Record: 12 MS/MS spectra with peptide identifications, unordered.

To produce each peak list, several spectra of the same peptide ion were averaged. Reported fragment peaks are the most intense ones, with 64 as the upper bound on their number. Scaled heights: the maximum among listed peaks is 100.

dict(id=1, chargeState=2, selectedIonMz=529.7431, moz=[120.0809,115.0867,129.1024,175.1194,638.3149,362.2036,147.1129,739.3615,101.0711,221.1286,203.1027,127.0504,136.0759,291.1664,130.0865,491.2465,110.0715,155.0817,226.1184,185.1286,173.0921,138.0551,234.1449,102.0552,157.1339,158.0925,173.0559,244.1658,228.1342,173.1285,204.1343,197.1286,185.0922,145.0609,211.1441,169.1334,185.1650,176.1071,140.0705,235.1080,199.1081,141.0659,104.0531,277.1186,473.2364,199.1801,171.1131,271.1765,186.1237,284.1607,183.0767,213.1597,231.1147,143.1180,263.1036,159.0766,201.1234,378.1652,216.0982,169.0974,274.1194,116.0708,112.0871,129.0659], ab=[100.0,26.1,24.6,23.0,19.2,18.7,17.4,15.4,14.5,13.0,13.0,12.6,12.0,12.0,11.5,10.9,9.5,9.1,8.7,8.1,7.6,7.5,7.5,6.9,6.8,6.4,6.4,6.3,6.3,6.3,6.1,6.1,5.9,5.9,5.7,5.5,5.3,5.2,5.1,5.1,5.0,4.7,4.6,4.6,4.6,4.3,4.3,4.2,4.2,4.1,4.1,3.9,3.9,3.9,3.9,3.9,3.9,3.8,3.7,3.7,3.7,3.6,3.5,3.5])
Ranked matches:
  GDFTFEAGSK [secure]
Modified residues: none | Formula: C47H67N11O17 | Monoisotopic mass: 1057.4716 Da | Order not fixed by the main ion series: G1-D2
Assignments:
| m/z | ion |
|---|---|
| 102.0552 | imm E |
| 120.0809 | imm F |
| 129.1024 | y1-H2O+ |
| 130.0865 | y1-NH3+ |
| 145.0609 | a2+ |
| 147.1129 | y1+ |
| 173.0559 | b2+ |
| 216.0982 | int. AGS |
| 234.1449 | y2+ |
| 291.1664 | y3+ |
| 362.2036 | y4+ |
| 378.1652 | int. TFE |
| 473.2364 | y5-H2O+ |
| 491.2465 | y5+ |
| 638.3149 | y6+ |
| 739.3615 | y7+ |

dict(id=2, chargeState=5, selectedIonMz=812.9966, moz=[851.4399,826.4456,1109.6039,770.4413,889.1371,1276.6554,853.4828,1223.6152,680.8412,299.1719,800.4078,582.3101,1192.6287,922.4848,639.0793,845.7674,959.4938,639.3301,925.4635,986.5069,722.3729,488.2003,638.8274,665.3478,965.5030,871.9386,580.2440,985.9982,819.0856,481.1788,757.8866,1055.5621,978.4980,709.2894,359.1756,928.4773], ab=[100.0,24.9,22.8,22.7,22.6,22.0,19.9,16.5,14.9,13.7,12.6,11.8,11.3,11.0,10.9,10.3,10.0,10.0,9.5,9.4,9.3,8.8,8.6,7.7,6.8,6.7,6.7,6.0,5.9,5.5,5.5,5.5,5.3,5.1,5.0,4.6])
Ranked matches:
  GFM(ox)EVETPMMQVIPGGASARPFITHHNALDLDMYLR [probable]
Modified residues: oxidation on M3 | Formula: C179H278N48O52S4 | Monoisotopic mass: 4059.9468 Da | Order not fixed by the main ion series: G1-E4, T7-V12, G15-R20, P21-H25, N27-D32, M33-R36
Assignments:
| m/z | ion |
|---|---|
| 299.1719 | int. NAL |
| 359.1756 | int. MQV |
| 481.1788 | b4+ |
| 488.2003 | int. PMMQ |
| 580.2440 | b5+ |
| 582.3101 | y4+ |
| 680.8412 | y11++ |
| 709.2894 | b6+ |
| 819.0856 | y22+++ |
| 851.4399 | y23+++ |
| 889.1371 | y24+++ |
| 978.4980 | y16++ |
| 1223.6152 | y10+ |
| 1276.6554 | y23++ |

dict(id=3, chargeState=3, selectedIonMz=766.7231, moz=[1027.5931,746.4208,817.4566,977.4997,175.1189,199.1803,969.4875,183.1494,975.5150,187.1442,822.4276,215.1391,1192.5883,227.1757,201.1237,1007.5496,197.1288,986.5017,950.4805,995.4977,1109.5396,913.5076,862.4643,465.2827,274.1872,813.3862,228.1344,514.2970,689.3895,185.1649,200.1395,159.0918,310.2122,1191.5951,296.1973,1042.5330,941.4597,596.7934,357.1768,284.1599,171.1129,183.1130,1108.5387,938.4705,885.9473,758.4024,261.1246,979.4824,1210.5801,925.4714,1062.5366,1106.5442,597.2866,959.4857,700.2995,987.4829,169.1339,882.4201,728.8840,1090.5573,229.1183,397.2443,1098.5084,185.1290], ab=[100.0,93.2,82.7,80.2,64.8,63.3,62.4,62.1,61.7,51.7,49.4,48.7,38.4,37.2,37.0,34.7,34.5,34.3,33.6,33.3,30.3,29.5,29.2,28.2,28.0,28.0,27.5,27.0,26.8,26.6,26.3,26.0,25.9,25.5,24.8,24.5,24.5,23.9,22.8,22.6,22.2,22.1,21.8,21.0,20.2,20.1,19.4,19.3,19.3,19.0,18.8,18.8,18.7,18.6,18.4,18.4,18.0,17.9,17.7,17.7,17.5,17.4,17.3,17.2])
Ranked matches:
  GGYGIVSC(cam)YNSLPLAGGGSTLVR [probable]
Modified residues: carbamidomethylation on C8 | Formula: C100H160N28O32S | Monoisotopic mass: 2297.1474 Da | Order not fixed by the main ion series: G1-L12, P13-L14, G17-L21
Assignments:
| m/z | ion |
|---|---|
| 175.1189 | y1+ |
| 274.1872 | y2+ |
| 514.2970 | y11++ |
| 689.3895 | y7+ |
| 746.4208 | y8+ |
| 817.4566 | y9+ |
| 913.5076 | y10-NH3+ |
| 1027.5931 | y11+ |

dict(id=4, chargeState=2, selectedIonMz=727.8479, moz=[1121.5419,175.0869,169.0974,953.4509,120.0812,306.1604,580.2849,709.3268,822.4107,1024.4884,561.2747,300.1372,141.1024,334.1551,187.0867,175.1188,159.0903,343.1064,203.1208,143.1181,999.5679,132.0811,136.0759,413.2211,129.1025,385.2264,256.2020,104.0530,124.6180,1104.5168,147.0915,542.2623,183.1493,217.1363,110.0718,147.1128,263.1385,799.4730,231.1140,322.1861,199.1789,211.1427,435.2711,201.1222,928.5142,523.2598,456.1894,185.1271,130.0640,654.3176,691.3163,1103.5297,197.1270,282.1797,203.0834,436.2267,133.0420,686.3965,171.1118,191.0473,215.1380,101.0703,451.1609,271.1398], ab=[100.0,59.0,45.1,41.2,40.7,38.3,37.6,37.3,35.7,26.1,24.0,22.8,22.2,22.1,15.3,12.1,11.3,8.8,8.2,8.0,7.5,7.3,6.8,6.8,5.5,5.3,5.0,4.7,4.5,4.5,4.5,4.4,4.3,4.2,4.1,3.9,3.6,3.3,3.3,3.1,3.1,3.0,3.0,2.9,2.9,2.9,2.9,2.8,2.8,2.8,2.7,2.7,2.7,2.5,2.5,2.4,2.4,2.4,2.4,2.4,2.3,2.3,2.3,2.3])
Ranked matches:
  FWPAMLEGSNFR [secure]
Modified residues: none | Formula: C68H95N17O17S | Monoisotopic mass: 1453.6813 Da | Order not fixed by the main ion series: none
Assignments:
| m/z | ion |
|---|---|
| 104.0530 | imm M |
| 120.0812 | imm F |
| 141.1024 | int. PA-CO |
| 159.0903 | imm W |
| 169.0974 | int. PA |
| 175.0869 | int. AM-CO |
| 175.1188 | y1+ |
| 203.0834 | int. AM |
| 300.1372 | int. PAM |
| 306.1604 | a2+ |
| 322.1861 | y2+ |
| 334.1551 | b2+ |
| 413.2211 | int. PAML |
| 436.2267 | y3+ |
| 523.2598 | y4+ |
| 542.2623 | int. PAMLE |
| 561.2747 | y10++ |
| 580.2849 | y5+ |
| 654.3176 | y11++ |
| 691.3163 | y6-H2O+ |
| 709.3268 | y6+ |
| 822.4107 | y7+ |
| 953.4509 | y8+ |
| 1024.4884 | y9+ |
| 1103.5297 | y10-H2O+ |
| 1104.5168 | y10-NH3+ |
| 1121.5419 | y10+ |

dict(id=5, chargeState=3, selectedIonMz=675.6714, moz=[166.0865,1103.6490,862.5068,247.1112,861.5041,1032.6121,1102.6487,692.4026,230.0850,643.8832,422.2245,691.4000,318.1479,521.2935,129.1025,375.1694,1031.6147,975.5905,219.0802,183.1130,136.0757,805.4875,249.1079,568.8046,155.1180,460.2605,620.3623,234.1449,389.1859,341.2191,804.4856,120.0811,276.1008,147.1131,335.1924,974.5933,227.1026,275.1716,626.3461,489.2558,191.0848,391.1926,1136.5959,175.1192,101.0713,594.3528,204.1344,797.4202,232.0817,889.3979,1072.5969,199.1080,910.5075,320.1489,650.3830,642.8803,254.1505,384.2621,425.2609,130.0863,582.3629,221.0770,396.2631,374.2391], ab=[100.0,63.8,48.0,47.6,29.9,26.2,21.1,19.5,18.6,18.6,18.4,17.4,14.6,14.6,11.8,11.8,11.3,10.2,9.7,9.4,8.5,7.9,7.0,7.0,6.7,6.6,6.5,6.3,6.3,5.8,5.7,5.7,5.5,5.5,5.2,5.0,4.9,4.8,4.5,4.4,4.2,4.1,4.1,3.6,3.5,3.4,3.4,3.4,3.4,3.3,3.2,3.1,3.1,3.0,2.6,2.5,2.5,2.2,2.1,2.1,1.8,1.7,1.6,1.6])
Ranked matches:
  FKDPDASQPEIM(ox)LYVAGK [probable]
Modified residues: oxidation on M12 | Formula: C91H141N21O29S | Monoisotopic mass: 2023.9925 Da | Order not fixed by the main ion series: F1-D3, P4-Q8, P9-E10, L13-Y14
Assignments:
| m/z | ion |
|---|---|
| 101.0713 | imm Q |
| 120.0811 | imm F |
| 129.1025 | y1-H2O+ |
| 130.0863 | y1-NH3+ |
| 136.0757 | imm Y |
| 147.1131 | y1+ |
| 204.1344 | y2+ |
| 275.1716 | y3+ |
| 374.2391 | y4+ |
| 391.1926 | b3+ |
| 568.8046 | y10++ |
| 650.3830 | y6+ |
| 797.4202 | y7+ |
| 889.3979 | b8+ |
| 910.5075 | y8+ |
| 1072.5969 | y10-CH4SO+ |
| 1136.5959 | y10+ |

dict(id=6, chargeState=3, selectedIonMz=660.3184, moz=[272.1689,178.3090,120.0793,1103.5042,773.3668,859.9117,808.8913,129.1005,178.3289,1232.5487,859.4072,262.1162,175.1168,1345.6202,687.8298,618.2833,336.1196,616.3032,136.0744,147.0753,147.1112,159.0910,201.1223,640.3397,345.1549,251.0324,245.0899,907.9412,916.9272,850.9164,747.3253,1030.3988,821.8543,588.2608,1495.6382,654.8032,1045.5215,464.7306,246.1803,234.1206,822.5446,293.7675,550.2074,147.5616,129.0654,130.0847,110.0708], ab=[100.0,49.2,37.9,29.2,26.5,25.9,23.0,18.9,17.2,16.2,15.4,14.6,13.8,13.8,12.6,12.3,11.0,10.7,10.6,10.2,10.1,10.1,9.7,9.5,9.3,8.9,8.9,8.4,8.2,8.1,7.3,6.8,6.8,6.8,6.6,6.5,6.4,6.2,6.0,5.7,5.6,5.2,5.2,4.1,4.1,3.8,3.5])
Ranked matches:
  FNTAWQWGEREEQAVK [probable]
Modified residues: none | Formula: C89H127N25O27 | Monoisotopic mass: 1977.9333 Da | Order not fixed by the main ion series: F1-N2, W5-Q6, G8-A14
Assignments:
| m/z | ion |
|---|---|
| 120.0793 | imm F |
| 129.1005 | y1-H2O+ |
| 130.0847 | y1-NH3+ |
| 147.1112 | y1+ |
| 159.0910 | imm W |
| 234.1206 | a2+ |
| 245.0899 | b2-NH3+ |
| 246.1803 | y2+ |
| 262.1162 | b2+ |
| 345.1549 | b3-H2O+ |
| 616.3032 | y10++ |
| 773.3668 | y12++ |
| 808.8913 | y13++ |
| 850.9164 | y14-NH3++ |
| 859.4072 | y14++ |
| 859.9117 | y14++ isotope |
| 916.9272 | b15++ |
| 1045.5215 | y9+ |

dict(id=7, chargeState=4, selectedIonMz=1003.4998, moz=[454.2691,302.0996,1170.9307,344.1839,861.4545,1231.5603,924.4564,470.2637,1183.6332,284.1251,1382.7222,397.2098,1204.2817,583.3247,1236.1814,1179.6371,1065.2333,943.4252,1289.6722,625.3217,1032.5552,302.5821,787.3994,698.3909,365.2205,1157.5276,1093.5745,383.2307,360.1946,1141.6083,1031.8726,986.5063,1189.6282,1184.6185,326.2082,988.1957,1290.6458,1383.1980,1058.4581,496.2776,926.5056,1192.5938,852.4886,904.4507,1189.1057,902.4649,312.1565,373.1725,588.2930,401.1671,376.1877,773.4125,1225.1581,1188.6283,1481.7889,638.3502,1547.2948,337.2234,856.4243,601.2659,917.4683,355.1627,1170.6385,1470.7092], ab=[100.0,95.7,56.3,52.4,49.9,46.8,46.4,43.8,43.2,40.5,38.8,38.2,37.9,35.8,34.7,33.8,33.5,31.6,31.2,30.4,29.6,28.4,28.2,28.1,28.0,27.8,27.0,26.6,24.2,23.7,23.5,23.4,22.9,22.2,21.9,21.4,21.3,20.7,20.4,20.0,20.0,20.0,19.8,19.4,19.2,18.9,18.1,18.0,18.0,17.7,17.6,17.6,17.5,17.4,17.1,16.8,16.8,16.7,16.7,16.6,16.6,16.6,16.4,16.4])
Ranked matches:
  GDEVTSGSSVMVVWEGTRPLLVEIQALVDHSMMANPR [probable]
Modified residues: none | Formula: C172H280N48O56S3 | Monoisotopic mass: 4009.9700 Da | Order not fixed by the main ion series: G1-E3, T5-S6, G7-S8, S9-V22, E23-L27, H30-M32, M33-R37
Assignments:
| m/z | ion |
|---|---|
| 302.0996 | b3+ |
| 373.1725 | a4+ |
| 401.1671 | b4+ |
| 588.2930 | y5+ |
| 856.4243 | y15++ |
| 943.4252 | y8+ |
| 1058.4581 | y9+ |
| 1093.5745 | y29+++ |
| 1141.6083 | y31+++ |
| 1157.5276 | y10+ |
| 1204.2817 | y33+++ |

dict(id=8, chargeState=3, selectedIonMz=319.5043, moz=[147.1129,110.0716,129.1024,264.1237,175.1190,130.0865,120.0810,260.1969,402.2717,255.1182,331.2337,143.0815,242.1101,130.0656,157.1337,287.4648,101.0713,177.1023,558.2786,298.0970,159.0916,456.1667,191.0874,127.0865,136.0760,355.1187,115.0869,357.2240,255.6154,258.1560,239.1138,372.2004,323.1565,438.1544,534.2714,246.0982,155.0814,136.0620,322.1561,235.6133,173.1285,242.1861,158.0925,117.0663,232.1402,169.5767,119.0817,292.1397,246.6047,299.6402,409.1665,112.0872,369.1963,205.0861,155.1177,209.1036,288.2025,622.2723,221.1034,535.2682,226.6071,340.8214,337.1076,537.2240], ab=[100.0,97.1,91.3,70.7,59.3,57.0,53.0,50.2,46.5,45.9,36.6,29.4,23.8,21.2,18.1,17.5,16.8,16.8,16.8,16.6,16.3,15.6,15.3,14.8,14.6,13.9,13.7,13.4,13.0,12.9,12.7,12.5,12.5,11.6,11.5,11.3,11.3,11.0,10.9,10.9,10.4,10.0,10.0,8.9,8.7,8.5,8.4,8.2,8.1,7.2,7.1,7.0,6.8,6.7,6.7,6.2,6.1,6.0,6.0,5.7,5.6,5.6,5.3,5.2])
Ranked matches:
  GC(cam)HTVAALK [secure]
Modified residues: carbamidomethylation on C2 | Formula: C40H69N13O12S | Monoisotopic mass: 955.4909 Da | Order not fixed by the main ion series: G1-H3
Assignments:
| m/z | ion |
|---|---|
| 110.0716 | imm H |
| 129.1024 | y1-H2O+ |
| 130.0865 | y1-NH3+ |
| 147.1129 | y1+ |
| 242.1861 | y2-H2O+ |
| 260.1969 | y2+ |
| 331.2337 | y3+ |
| 337.1076 | b3-H2O+ |
| 355.1187 | b3+ |
| 402.2717 | y4+ |
| 438.1544 | b4-H2O+ |
| 456.1667 | b4+ |
| 537.2240 | b5-H2O+ |

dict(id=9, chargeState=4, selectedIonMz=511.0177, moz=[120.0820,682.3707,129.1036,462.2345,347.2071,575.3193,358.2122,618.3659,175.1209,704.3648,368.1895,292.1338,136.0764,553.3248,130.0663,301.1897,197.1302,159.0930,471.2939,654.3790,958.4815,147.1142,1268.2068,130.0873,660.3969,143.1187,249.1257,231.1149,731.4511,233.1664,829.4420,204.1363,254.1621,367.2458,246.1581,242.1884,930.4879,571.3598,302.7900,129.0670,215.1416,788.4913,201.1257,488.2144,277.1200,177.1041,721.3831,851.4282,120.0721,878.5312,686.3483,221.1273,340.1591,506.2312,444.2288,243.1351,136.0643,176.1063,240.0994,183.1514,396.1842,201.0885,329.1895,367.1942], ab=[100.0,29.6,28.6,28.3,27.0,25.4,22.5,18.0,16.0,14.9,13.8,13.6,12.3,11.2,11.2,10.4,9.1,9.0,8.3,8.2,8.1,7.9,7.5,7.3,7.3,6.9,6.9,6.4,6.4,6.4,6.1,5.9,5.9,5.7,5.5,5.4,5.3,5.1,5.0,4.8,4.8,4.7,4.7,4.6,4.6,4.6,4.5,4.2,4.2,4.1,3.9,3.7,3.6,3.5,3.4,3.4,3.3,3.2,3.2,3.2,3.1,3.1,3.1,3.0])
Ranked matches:
  FTAEGVQEIDYKDIATLK [probable]
Modified residues: none | Formula: C92H145N21O31 | Monoisotopic mass: 2040.0415 Da | Order not fixed by the main ion series: F1-T2, A3-G5, V6-Y11, D13-L17
Assignments:
| m/z | ion |
|---|---|
| 120.0820 | imm F |
| 129.1036 | y1-H2O+ |
| 130.0873 | y1-NH3+ |
| 136.0764 | imm Y |
| 147.1142 | y1+ |
| 221.1273 | a2+ |
| 231.1149 | b2-H2O+ |
| 242.1884 | y2-H2O+ |
| 249.1257 | b2+ |
| 488.2144 | b5-H2O+ |
| 506.2312 | b5+ |
| 660.3969 | y6+ |
| 788.4913 | y7+ |

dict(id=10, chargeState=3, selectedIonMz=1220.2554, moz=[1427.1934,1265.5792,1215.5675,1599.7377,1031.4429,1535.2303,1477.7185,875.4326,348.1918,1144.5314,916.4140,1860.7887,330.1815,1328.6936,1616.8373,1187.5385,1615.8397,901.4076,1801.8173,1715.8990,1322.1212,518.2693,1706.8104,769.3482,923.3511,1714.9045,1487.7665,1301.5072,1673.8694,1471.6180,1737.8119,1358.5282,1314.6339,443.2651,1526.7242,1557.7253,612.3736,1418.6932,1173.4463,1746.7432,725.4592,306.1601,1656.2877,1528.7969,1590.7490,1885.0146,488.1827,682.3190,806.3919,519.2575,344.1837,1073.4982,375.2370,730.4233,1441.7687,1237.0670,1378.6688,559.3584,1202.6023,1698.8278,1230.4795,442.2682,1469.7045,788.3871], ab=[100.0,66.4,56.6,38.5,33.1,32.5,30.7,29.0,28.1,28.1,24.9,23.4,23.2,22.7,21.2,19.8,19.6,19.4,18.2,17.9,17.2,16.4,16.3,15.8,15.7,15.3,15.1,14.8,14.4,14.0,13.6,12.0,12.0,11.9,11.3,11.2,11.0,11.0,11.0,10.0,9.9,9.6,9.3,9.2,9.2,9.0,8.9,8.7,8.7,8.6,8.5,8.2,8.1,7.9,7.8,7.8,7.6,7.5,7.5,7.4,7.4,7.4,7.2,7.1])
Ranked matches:
  FVTLEDTPLIGVTQSYSC(cam)SLEQISDFRHEMR [probable]
Modified residues: carbamidomethylation on C18 | Formula: C159H248N42O53S2 | Monoisotopic mass: 3657.7443 Da | Order not fixed by the main ion series: F1-V2, T13-D25, F26-E29, M30-R31
Assignments:
| m/z | ion |
|---|---|
| 306.1601 | y2+ |
| 330.1815 | b3-H2O+ |
| 344.1837 | int. TLE |
| 348.1918 | b3+ |
| 443.2651 | b4-H2O+ |
| 788.3871 | b7-H2O+ |
| 806.3919 | b7+ |
| 875.4326 | y6+ |
| 1187.5385 | y19++ |
| 1237.0670 | y20++ |
| 1265.5792 | y21++ |
| 1322.1212 | y22++ |
| 1378.6688 | y23++ |
| 1418.6932 | y24-NH3++ |
| 1427.1934 | y24++ |
| 1477.7185 | y25++ |
| 1526.7242 | y26-NH3++ |
| 1535.2303 | y26++ |
| 1590.7490 | y27-H2O++ |
| 1599.7377 | y27++ |
| 1656.2877 | y28++ |
| 1706.8104 | y29++ |

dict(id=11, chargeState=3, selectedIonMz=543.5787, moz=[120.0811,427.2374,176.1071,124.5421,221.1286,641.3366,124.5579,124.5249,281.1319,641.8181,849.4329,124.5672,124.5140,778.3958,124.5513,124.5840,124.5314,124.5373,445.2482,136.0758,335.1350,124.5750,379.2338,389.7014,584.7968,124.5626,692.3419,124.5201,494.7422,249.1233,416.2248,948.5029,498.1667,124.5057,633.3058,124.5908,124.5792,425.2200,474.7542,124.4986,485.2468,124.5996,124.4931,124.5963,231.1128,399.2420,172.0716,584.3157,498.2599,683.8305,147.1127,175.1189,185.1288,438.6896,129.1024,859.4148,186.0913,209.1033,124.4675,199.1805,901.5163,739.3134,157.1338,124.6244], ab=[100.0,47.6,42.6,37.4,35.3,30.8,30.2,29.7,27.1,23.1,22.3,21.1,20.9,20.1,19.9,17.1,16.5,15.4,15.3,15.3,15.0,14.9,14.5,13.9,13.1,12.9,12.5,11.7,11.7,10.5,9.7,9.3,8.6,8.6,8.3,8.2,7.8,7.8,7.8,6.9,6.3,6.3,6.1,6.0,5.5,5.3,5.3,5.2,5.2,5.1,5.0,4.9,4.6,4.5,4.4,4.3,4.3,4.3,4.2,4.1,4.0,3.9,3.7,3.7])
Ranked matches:
  FTNGYVAHGVS(ph)GPSR [probable]
Modified residues: phosphorylation on S11 | Formula: C68H102N21O24P | Monoisotopic mass: 1627.7144 Da | Order not fixed by the main ion series: F1-T2, N3-A7, G9-S11, G12-S14
Assignments:
| m/z | ion |
|---|---|
| 120.0811 | imm F |
| 136.0758 | imm Y |
| 175.1189 | y1+ |
| 221.1286 | a2+ |
| 231.1128 | b2-H2O+ |
| 249.1233 | b2+ |
| 335.1350 | int. NGY |
| 389.7014 | y8-H3PO4++ |
| 416.2248 | y4+ |
| 425.2200 | y9-H3PO4++ |
| 438.6896 | y8++ |
| 474.7542 | y10-H3PO4++ |
| 485.2468 | y5-H3PO4+ |
| 584.3157 | y6-H3PO4+ |
| 584.7968 | y12-H3PO4++ |
| 641.3366 | y7-H3PO4+ |
| 641.8181 | y13-H3PO4++ |
| 692.3419 | y14-H3PO4++ |
| 739.3134 | y7+ |
| 778.3958 | y8-H3PO4+ |
| 849.4329 | y9-H3PO4+ |
| 948.5029 | y10-H3PO4+ |

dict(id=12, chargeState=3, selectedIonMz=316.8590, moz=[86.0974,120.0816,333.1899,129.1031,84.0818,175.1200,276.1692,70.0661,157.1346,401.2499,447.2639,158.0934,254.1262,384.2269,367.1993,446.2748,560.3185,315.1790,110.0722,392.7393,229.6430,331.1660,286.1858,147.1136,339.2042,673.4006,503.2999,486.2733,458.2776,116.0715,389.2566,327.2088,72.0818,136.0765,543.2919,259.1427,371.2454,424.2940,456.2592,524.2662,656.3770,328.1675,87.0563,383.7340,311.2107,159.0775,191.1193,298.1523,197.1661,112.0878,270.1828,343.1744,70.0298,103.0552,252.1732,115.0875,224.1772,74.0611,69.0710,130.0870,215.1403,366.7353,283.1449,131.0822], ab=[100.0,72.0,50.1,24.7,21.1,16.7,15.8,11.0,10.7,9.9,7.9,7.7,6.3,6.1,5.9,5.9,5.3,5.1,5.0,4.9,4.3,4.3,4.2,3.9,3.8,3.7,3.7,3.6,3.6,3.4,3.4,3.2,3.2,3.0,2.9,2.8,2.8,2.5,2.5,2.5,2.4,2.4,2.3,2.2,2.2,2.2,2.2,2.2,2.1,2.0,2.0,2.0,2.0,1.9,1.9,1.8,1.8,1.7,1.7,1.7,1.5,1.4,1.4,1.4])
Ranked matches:
  FKLNLGTR [secure]
Modified residues: none | Formula: C43H73N13O11 | Monoisotopic mass: 947.5553 Da | Order not fixed by the main ion series: none
Assignments:
| m/z | ion |
|---|---|
| 74.0611 | imm T |
| 84.0818 | imm K-NH3 |
| 86.0974 | imm L/I |
| 87.0563 | imm N |
| 112.0878 | imm R-NH3 |
| 120.0816 | imm F |
| 131.0822 | int. GT-CO |
| 158.0934 | y1-NH3+ |
| 159.0775 | int. GT |
| 175.1200 | y1+ |
| 259.1427 | b2-NH3+ |
| 276.1692 | b2+ |
| 315.1790 | y3-H2O+ |
| 333.1899 | y3+ |
| 371.2454 | b3-H2O+ |
| 389.2566 | b3+ |
| 392.7393 | y7-NH3++ |
| 401.2499 | y7++ |
| 446.2748 | y4+ |
| 486.2733 | b4-NH3+ |
| 503.2999 | b4+ |
| 543.2919 | y5-NH3+ |
| 560.3185 | y5+ |
| 656.3770 | b6-NH3+ |
| 673.4006 | b6+ |

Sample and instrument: The sample was sourced from Escherichia coli. Fragmentation method: HCD.